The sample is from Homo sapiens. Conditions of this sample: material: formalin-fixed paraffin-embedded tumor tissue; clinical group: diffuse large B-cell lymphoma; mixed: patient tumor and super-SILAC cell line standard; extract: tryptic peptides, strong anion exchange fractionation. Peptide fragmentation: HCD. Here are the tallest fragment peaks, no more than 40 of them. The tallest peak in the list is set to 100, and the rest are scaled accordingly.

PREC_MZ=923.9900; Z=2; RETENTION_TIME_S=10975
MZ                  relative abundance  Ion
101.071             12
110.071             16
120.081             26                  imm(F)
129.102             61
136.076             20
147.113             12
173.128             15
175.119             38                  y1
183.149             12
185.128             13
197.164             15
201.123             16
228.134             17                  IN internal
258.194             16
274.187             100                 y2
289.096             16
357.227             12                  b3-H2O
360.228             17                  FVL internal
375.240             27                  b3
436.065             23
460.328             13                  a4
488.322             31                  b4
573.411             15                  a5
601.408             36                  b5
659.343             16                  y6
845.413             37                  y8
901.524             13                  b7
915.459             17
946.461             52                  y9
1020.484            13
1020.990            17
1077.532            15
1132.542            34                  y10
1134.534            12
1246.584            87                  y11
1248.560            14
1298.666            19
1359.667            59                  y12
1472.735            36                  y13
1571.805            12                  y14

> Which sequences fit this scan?
KFVLINWTGEGVNDVR - near certain, 99%

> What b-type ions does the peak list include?
b3, b4, b5 and b7.

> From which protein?
Drebrin-like protein (DBNL, Q9UJU6), residues 78 to 93.

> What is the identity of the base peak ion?
The identity of the m/z 274.187 peak is y2: the last 2 residues (VR), charge 1+.

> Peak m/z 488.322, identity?
Assignment for m/z 488.322: b4, i.e. the first 4 residues (KFVL), charge 1+.